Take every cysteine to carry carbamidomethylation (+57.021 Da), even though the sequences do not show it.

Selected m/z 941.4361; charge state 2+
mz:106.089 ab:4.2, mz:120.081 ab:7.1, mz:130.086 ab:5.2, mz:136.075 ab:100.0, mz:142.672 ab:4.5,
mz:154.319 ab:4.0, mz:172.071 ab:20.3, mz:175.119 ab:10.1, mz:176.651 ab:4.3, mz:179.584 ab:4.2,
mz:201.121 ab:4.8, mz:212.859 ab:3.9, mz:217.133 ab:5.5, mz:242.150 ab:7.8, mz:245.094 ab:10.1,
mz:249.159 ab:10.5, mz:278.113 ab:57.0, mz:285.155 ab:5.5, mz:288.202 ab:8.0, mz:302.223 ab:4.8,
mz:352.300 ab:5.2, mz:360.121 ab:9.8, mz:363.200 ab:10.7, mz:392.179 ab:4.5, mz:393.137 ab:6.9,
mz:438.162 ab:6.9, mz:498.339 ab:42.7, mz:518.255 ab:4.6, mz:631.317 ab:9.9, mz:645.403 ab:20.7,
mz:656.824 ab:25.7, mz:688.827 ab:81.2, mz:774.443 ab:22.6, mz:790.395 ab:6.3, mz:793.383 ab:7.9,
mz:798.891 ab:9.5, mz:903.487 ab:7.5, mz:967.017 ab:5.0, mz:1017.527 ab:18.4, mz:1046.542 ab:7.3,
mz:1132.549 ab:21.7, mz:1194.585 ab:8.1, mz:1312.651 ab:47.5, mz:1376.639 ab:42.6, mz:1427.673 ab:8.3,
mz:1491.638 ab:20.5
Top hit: GGYIDPM(ox)DNEEFPILR
Certainty: very high
Error: -2.0 ppm
Matched intensity: 73%
Bonds covered: 10 of 15
Protein: Transmembrane protein 144 homolog A (tmem144A, Q55FV8)
Position in protein: 164-179
Assignments:
- 136.075: Y immonium
- 688.827: y11++
- 278.113: b3+
- 1312.651: y11-CH4SO+
- 498.339: y4+
- 1376.639: y11+
- 656.824: y11-CH4SO++
- 774.443: y6+
- 1132.549: y9+
- 645.403: y5+
- 1017.527: y8+
- 245.094: internal PM(ox)
- 175.119: y1+
- 360.121: internal DPM(ox)
- 1427.673: y12-CH4SO+
- 288.202: y2+
- 903.487: y7+
- 120.081: F immonium
- 392.179: internal YID

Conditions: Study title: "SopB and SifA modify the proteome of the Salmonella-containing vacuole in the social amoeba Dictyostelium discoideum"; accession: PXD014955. The study's record names Dictyostelium discoideum and Salmonella enterica subsp. enterica serovar Typhimurium str. 14028S. The sample: fraction: gel slice 1. The enzyme used for digestion was trypsin. Fragment spectra were generated by HCD and measured on Q Exactive.